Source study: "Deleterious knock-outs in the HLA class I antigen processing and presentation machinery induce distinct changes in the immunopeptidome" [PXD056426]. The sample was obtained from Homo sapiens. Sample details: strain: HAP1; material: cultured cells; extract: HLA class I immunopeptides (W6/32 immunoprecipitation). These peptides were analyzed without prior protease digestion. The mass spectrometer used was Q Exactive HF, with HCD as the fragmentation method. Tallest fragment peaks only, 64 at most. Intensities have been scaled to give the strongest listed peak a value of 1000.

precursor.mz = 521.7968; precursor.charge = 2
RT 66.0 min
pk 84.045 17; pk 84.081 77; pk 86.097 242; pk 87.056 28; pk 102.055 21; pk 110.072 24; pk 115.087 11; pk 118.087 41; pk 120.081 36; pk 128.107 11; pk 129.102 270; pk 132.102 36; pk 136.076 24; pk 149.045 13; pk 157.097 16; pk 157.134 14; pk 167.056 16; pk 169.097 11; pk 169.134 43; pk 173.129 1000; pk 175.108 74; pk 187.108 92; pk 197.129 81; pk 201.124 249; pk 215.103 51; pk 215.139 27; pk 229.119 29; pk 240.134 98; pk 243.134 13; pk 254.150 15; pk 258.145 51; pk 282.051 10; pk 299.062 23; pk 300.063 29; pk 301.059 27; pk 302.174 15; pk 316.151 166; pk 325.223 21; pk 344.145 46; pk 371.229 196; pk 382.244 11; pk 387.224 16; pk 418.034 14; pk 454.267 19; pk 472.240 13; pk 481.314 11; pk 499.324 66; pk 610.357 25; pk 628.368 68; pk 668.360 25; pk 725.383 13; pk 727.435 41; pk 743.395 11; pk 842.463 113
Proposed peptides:
- SLDVEKPVGV [99%]
Modified residues: none
Calculated monoisotopic mass: 1041.5706 Da
Precursor error: +8.1 ppm
Intensity explained: 80%
Bond coverage: 7 of 9
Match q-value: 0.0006
Observed mass: 1041.579 Da
Order not fixed by the main ion series: S1-L2, P7-V8
Explained peaks:
pk 84.045 17 "immonium E-H2O"; pk 84.081 77 "immonium K-NH3"; pk 86.097 242 "immonium L/I"; pk 87.056 28 "unknown"; pk 102.055 21 "immonium E"; pk 110.072 24 "unknown"; pk 115.087 11 "unknown"; pk 118.087 41 "y1"; pk 120.081 36 "unknown"; pk 128.107 11 "unknown"; pk 129.102 270 "unknown"; pk 132.102 36 "unknown"; pk 136.076 24 "unknown"; pk 149.045 13 "unknown"; pk 157.097 16 "y2-H2O"; pk 157.134 14 "unknown"; pk 167.056 16 "unknown"; pk 169.097 11 "unknown"; pk 169.134 43 "internal-PV-CO"; pk 173.129 1000 "a2"; pk 175.108 74 "y2"; pk 187.108 92 "internal-DV-CO"; pk 197.129 81 "internal-PV"; pk 201.124 249 "b2"; pk 215.103 51 "internal-DV"; pk 215.139 27 "unknown"; pk 229.119 29 "internal-LD"; pk 240.134 98 "internal-EK-H2O"; pk 243.134 13 "unknown"; pk 254.150 15 "internal-PVG"; pk 258.145 51 "internal-EK"; pk 282.051 10 "unknown"; pk 299.062 23 "unknown"; pk 300.063 29 "unknown"; pk 301.059 27 "unknown"; pk 302.174 15 "unknown"; pk 316.151 166 "b3"; pk 325.223 21 "internal-KPV"; pk 344.145 46 "internal-DVE"; pk 371.229 196 "y4"; pk 382.244 11 "internal-KPVG"; pk 387.224 16 "unknown"; pk 418.034 14 "unknown"; pk 454.267 19 "internal-VEKP"; pk 472.240 13 "internal-DVEK"; pk 481.314 11 "unknown"; pk 499.324 66 "y5"; pk 610.357 25 "y6-H2O"; pk 628.368 68 "y6"; pk 668.360 25 "unknown"; pk 725.383 13 "unknown"; pk 727.435 41 "y7"; pk 743.395 11 "unknown"; pk 842.463 113 "y8"